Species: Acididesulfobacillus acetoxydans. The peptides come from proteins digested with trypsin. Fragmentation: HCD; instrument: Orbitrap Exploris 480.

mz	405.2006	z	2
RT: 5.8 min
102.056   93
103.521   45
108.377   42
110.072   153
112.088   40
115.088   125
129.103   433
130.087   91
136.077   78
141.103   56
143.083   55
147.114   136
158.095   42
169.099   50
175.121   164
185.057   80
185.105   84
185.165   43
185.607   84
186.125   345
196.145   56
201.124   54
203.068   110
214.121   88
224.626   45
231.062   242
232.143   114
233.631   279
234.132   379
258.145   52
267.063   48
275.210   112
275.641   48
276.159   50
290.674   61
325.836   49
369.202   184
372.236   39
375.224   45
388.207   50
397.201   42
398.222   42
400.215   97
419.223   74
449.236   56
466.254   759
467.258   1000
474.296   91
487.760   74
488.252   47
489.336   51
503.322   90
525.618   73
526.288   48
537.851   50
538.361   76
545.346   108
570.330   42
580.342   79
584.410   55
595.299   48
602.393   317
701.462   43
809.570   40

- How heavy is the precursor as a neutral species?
  808.387 Da, obtained as 2 × (m/z − 1.00728).

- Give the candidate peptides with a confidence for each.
  DDLPHGR, probability 99%

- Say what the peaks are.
  110.072	immonium H
112.088	immonium R-NH3
158.095	y1-NH3
175.121	y1
203.068	a2
231.062	b2
232.143	y2
233.631	y4++
369.202	y3
466.254	y4

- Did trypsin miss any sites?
  None present.

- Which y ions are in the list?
  y1, y2, y3 and y4.